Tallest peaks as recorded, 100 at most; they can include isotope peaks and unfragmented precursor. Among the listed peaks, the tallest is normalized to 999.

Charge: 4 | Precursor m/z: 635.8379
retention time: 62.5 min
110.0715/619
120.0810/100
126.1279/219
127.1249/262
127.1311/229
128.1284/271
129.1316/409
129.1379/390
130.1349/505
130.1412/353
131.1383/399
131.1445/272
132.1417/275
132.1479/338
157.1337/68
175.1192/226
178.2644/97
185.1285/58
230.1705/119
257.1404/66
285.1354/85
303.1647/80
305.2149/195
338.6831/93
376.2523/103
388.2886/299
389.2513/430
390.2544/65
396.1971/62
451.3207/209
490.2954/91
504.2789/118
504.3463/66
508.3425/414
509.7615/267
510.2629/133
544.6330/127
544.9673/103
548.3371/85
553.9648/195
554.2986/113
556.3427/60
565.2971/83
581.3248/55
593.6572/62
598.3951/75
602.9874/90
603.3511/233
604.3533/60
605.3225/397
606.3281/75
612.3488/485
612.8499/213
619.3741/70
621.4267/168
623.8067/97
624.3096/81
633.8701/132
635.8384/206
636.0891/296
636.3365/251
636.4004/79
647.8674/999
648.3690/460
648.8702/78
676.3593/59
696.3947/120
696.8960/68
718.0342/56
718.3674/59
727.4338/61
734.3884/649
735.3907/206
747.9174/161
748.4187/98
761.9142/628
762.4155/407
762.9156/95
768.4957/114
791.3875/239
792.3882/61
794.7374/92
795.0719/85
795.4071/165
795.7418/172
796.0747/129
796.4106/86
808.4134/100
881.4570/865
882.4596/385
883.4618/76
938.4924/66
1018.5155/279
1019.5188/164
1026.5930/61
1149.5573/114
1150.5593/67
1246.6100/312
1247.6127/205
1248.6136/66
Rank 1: [TMTpro]-ANDADK[TMTpro]APMHFMVDTLR - 99%
Theoretical neutral mass: 2539.3172 Da
Error: +2.1 ppm
Matched intensity: 80%
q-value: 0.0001
From protein: Serine hydrolase-like protein (Serhl, Q9EPB5)
Organism: Mus musculus
Order taken from the database: T15-L16
Matched peaks: 175.1192 = y1, 389.2513 = y3, 504.2789 = y4, 603.3511 = y5, 734.3884 = y6, 881.4570 = y7, 1018.5155 = y8, 509.7615 = y8(2+), 1149.5573 = y9, 1246.6100 = y10, 623.8067 = y10(2+), 376.2523 = b1, 490.2954 = b2, 605.3225 = b3, 676.3593 = b4, 791.3875 = b5, 612.3488 = b6(2+), 647.8674 = b7(2+), 696.3947 = b8(2+), 761.9142 = b9(2+), 553.9648 = b10(3+), 602.9874 = b11(3+), 718.0342 = b14(3+), 648.3690 = a4, 635.8384 = parent(4+), 257.1404 = internal-HF-CO, 285.1354 = internal-HF, 504.3463 = internal-K[TMTpro]A, 548.3371 = internal-DK[TMTpro], 619.3741 = internal-ADK[TMTpro], 110.0715 = imm(H), 120.0810 = imm(F), 305.2149 = intact tag, 126.1279 = reporter ion, 127.1249 = reporter ion, 127.1311 = reporter ion, 128.1284 = reporter ion, 129.1316 = reporter ion, 129.1379 = reporter ion, 130.1349 = reporter ion, 130.1412 = reporter ion, 131.1383 = reporter ion, 131.1445 = reporter ion, 132.1417 = reporter ion, 132.1479 = reporter ion, 390.2544 = y3 isotope, 510.2629 = y8(2+) isotope, 554.2986 = b10(3+) isotope, 604.3533 = y5 isotope, 606.3281 = b3 isotope, 612.8499 = b6(2+) isotope, 624.3096 = y10(2+) isotope, 636.0891 = parent(4+) isotope, 636.3365 = parent(4+) 2nd isotope, 696.8960 = b8(2+) isotope, 718.3674 = b14(3+) isotope, 735.3907 = y6 isotope, 762.4155 = b9(2+) isotope, 762.9156 = b9(2+) 2nd isotope, 792.3882 = b5 isotope, 882.4596 = y7 isotope, 883.4618 = y7 2nd isotope, 1019.5188 = y8 isotope, 1150.5593 = y9 isotope, 1247.6127 = y10 isotope, 1248.6136 = y10 2nd isotope

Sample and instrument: Sample from Mus musculus. The enzyme used for digestion was trypsin. How were the spectra acquired? On Orbitrap Fusion Lumos, using HCD.